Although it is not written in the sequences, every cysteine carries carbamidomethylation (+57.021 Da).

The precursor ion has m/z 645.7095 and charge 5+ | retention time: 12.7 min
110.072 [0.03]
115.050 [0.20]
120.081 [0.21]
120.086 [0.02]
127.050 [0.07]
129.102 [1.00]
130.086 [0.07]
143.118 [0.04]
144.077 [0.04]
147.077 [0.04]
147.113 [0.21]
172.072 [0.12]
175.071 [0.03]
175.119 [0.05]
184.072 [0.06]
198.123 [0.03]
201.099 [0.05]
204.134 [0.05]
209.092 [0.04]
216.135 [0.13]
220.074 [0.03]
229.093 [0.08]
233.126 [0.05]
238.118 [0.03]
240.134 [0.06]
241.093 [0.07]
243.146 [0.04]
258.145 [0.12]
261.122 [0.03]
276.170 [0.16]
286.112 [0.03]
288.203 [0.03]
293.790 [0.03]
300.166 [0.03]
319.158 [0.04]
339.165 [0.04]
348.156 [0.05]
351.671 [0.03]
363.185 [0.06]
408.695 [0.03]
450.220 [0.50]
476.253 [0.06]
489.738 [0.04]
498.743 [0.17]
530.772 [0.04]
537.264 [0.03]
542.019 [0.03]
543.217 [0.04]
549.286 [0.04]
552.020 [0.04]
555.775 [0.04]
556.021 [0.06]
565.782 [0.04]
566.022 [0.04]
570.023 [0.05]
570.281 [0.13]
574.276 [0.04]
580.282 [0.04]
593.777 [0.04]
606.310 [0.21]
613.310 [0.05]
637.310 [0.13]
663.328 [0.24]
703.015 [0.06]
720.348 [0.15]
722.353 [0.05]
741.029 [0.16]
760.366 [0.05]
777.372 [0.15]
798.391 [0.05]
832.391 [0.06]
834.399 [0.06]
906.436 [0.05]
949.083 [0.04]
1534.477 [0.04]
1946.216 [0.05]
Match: SSFKPYSKPGSDKKEPGGGGGGGGGGGGGGGGVSSEK
How sure: strong, 90%
Other possibilities: nothing close
Theoretical neutral mass: 3223.5130 Da; Explained intensity: 53%; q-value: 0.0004; From protein: Zinc finger protein 503 (ZNF503, Q96F45); Species: Homo sapiens; Order not fixed by the main ion series: F3-G27, S35-E36
Explained peaks:
120.081	immonium F
129.102	y1-H2O
130.086	y1-NH3
147.077	a2
147.113	y1
172.072	int(GGG)
175.071	b2
229.093	int(GGGG)
258.145	y2-H2O
348.156	int(PYS)
351.671	y8-H2O++
363.185	y3
408.695	y10-H2O++
450.220	y4
476.253	int(KPYS)
549.286	y5
606.310	y6
663.328	y7
720.348	y8
777.372	y9
834.399	y10

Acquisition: Sample: Homo sapiens. Recorded for this sample: strain: HEK293T; material: cells; genotype: control shRNA; extract: anti-FLAG immunoprecipitation. Enzyme used for proteolysis: trypsin. Instrument: Q Exactive, HCD.